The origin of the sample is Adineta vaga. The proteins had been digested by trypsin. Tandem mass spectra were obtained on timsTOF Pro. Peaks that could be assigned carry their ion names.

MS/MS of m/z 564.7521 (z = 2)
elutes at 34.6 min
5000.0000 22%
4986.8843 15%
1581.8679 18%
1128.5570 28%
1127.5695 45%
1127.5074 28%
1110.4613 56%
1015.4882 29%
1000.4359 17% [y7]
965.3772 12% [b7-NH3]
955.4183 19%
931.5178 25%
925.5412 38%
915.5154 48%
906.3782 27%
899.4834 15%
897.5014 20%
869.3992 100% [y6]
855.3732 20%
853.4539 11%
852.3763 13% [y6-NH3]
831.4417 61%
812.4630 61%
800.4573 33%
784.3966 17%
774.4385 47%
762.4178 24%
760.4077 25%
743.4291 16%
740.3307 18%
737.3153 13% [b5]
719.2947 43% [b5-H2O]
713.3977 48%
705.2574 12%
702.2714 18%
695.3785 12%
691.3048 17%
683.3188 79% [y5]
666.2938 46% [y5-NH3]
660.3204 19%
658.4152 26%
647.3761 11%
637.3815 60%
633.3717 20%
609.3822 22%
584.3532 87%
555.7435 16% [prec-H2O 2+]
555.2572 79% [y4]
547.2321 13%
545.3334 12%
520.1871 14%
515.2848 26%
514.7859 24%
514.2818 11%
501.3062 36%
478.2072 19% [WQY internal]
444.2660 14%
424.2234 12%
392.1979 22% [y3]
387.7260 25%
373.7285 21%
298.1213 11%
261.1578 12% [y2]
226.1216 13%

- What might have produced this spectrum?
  {"QMWQYMNK": "99%"}

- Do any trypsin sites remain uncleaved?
  Count: 0.